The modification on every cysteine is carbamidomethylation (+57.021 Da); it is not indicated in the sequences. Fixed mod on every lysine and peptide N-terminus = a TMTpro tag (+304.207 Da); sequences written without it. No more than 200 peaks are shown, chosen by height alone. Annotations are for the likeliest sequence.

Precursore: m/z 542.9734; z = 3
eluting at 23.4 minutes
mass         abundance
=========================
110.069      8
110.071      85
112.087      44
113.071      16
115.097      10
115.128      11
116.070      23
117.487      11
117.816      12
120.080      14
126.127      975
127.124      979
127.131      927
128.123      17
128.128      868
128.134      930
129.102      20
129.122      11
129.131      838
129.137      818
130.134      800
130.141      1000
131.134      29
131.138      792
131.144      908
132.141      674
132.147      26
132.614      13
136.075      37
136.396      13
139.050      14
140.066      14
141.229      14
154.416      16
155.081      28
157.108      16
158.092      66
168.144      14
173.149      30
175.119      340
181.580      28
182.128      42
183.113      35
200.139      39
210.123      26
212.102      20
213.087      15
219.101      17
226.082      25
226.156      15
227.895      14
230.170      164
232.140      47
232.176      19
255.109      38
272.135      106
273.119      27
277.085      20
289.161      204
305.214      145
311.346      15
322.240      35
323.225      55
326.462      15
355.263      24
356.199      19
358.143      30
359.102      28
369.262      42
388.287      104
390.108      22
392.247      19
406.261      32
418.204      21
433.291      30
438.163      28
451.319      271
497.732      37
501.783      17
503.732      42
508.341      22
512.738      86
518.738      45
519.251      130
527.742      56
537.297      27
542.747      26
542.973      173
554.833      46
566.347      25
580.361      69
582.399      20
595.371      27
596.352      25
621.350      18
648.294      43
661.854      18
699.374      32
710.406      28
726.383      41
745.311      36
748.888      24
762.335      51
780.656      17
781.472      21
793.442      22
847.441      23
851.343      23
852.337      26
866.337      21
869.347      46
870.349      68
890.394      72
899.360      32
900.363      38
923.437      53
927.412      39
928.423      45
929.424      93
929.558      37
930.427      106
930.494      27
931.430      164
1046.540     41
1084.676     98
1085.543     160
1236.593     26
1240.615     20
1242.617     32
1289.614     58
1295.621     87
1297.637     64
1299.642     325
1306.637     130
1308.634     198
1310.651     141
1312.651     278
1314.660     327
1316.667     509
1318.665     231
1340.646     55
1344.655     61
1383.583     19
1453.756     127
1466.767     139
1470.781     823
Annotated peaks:
112.087: imm(R-NH3)
126.127: tag reporter
127.124: tag reporter
127.131: tag reporter
128.123: tag reporter
128.128: tag reporter
128.134: tag reporter
129.131: tag reporter
129.137: tag reporter
130.134: tag reporter
130.141: tag reporter
131.134: tag reporter
131.138: tag reporter
131.144: tag reporter
132.141: tag reporter
132.147: tag reporter
157.108: y1-H2O
158.092: y1-NH3
175.119: y1
272.135: y2-NH3
289.161: y2
305.214: intact tag
369.262: b1++
418.204: y3
433.291: b2++
519.251: y4
537.297: p-NH3+++
542.973: p+++
554.833: b4++
596.352: b5-H2O++
648.294: y5
745.311: y6-NH3
762.335: y6
890.394: y7
Peptide: KQNETENR, probability 99%
Formula: C55[13C]14H117N17[15N]4O23
Theoretical neutral mass: 1625.8982 Da
Error: +0.1 ppm
Matched intensity: 63%
Cleavages seen: 7 of 7
From protein: Inositol 1,4,5-trisphosphate-gated calcium channel ITPR1 (Itpr1, P11881)
Taxon: Mus musculus
Stretches of unproven order: none

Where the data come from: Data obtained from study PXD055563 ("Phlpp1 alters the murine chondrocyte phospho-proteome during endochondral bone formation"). The sample was sourced from Mus musculus. The sample: material: chondrocytes; extract: total protein (unenriched); fraction: 04. Proteolysis: trypsin. Mass spectrometer: Orbitrap Fusion Lumos.